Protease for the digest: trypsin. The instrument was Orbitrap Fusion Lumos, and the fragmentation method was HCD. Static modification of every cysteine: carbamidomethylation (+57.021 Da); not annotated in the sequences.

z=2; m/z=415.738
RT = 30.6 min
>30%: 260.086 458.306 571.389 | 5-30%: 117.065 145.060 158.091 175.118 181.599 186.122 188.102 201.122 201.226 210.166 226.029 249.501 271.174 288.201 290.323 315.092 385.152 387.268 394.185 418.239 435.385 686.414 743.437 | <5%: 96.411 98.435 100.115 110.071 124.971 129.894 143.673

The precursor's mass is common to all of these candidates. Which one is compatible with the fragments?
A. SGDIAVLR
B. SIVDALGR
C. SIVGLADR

The answer is A, SGDIAVLR.

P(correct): 99%
Fragment annotation: {"y4": 458.306, "b3": 260.086, "y5": 571.389, "y6": 686.414, "y1": 175.118, "b2": 145.060, "y3": 387.268, "y2-NH3": 271.174, "y2": 288.201, "y7": 743.437, "a2": 117.065, "y1-NH3": 158.091}